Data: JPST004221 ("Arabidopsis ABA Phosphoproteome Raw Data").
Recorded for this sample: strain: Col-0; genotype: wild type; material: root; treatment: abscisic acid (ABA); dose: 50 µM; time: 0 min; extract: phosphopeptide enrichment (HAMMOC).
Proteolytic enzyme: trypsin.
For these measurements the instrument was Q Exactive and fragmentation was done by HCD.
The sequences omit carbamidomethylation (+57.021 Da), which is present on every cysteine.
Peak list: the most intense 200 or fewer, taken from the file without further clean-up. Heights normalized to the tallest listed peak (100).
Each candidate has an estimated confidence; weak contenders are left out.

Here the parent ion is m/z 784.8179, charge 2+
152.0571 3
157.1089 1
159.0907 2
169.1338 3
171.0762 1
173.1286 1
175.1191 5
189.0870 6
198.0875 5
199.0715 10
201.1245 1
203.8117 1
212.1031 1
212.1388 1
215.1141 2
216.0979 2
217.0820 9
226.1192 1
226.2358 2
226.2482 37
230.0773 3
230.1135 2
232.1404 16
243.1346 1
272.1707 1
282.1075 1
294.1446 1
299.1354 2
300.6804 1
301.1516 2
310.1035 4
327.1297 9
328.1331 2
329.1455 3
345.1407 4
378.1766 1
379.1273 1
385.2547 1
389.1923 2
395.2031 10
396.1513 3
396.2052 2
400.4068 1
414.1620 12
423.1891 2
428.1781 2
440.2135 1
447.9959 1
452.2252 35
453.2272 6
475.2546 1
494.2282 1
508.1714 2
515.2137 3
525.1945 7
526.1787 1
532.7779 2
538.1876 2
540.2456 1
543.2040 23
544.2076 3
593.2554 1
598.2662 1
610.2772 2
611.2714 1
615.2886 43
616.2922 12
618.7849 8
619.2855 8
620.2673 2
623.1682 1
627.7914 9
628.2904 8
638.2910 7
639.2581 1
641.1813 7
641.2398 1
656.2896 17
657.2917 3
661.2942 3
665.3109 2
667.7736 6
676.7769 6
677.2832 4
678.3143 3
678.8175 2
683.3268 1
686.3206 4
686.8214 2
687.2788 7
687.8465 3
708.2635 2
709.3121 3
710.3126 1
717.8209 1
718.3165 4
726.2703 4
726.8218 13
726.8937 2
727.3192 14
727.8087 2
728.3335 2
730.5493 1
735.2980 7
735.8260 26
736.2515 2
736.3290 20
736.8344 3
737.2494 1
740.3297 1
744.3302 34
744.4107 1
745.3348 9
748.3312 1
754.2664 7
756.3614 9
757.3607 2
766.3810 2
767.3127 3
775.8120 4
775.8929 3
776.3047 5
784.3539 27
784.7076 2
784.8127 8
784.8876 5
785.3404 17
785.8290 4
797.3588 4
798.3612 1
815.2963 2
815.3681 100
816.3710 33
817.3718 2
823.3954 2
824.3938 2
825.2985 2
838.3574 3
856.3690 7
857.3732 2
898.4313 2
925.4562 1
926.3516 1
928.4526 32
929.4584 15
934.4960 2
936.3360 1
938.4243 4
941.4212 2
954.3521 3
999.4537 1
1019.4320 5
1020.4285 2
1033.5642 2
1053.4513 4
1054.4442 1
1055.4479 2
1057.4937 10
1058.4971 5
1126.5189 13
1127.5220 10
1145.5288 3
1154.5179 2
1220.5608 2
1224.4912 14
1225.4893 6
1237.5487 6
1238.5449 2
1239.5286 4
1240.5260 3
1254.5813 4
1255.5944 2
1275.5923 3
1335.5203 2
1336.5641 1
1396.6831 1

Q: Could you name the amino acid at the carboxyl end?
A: The residue is arginine (R).

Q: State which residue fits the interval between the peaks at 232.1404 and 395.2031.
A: The observed gap, 163.0627, agrees with the residue mass of tyrosine (Y), 163.0633.

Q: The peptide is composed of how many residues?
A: Residue count: 13.

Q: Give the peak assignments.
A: 175.12: y1+ +R, 232.14: y2+ +G, 395.20: y3+ +Y, 452.23: y4+ +G, 615.29: y5+ +Y, 744.33: y6+ +E, 815.37: y7+ +A, 928.45: y8+ +I, 1057.49: y9+ +E, 1224.49: y10+ +S(ph), 676.78: y11++ +Q, 217.08: b2+ +DT, 345.14: b3+ +Q, 641.18: b5+ +S(ph)E, 754.27: b6+ +I, 825.30: b7+ +A, 954.35: b8+ +E, 157.11: y1-H2O+, 215.11: y2-NH3+, 378.18: y3-NH3+, 598.27: y5-NH3+, 797.36: y7-H2O+, 1126.52: y10-H3PO4+, 1254.58: y11-H3PO4+, 1335.52: y11-NH3+, 627.79: y11-H3PO4++, 667.77: y11-H2O++, 678.31: y12-H3PO4++, 199.07: b2-H2O+, 327.13: b3-H2O+, 414.16: b4-H3PO4+, 543.20: b5-H3PO4+, 623.17: b5-H2O+, 656.29: b6-H3PO4+, 736.25: b6-H2O+, 727.32: b7-H3PO4+, 856.37: b8-H3PO4+, 936.34: b8-H2O+, 1019.43: b9-H3PO4+, 189.09: a2+, 726.27: a6+, 926.35: a8+, 735.83: p-H3PO4++, 775.81: p-H2O++, 776.30: p-NH3++, 784.81: p++, 212.10: internal TQ-H2O, 230.11: internal TQ, 243.13: internal EI, 538.19: internal QS(ph)EI, 328.13: b3-H2O+ M+1, 396.21: y3+ M+1, 453.23: y4+ M+1, 544.21: b5-H3PO4+ M+1, 616.29: y5+ M+1, 628.29: y11-H3PO4++ M+1, 657.29: b6-H3PO4+ M+1, 677.28: y11++ M+1, 678.82: y12-H3PO4++ M+1, 736.33: p-H3PO4++ M+1, 736.83: p-H3PO4++ M+2, 737.25: b6-H2O+ M+1, 745.33: y6+ M+1, 798.36: y7-H2O+ M+1, 816.37: y7+ M+1, 817.37: y7+ M+2, 857.37: b8-H3PO4+ M+1, 929.46: y8+ M+1, 1020.43: b9-H3PO4+ M+1, 1058.50: y9+ M+1, 1127.52: y10-H3PO4+ M+1, 1225.49: y10+ M+1, 1255.59: y11-H3PO4+ M+1

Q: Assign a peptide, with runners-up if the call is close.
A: DTQS(ph)EIAEYGYGR
Conf.: secure
Looks chimeric with: GGDVWDDGGAYDNVK (2+, m/z 784.34): 230.08: b3+, 329.15: b4+, 475.25: y4+, 823.40: y8+, 938.42: y9+, 1053.45: y10+, 1239.53: y11+